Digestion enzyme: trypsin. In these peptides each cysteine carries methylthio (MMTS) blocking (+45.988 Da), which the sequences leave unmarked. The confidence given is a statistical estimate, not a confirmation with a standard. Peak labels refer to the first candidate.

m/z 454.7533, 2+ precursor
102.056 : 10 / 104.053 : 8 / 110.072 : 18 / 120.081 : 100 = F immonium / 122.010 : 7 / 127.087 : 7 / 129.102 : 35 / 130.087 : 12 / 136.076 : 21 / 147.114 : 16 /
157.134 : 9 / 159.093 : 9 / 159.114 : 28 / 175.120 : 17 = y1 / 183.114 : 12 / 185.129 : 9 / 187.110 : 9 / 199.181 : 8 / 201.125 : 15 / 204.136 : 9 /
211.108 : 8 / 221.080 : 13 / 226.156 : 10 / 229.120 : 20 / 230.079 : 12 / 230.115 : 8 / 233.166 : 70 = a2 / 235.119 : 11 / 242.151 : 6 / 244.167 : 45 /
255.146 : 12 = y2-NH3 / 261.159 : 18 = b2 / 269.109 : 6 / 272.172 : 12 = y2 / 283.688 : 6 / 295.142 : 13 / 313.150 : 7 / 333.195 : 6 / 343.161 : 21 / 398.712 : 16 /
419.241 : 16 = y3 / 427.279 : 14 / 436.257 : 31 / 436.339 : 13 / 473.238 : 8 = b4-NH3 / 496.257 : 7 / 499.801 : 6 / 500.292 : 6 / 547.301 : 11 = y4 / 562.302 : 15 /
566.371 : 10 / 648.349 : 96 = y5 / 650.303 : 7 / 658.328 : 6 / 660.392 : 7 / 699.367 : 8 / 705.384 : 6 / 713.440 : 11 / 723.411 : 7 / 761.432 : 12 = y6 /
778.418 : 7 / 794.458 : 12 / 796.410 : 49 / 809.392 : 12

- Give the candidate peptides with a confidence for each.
  FITQFPR
Confidence in the match: 99%

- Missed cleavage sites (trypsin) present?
  No, none.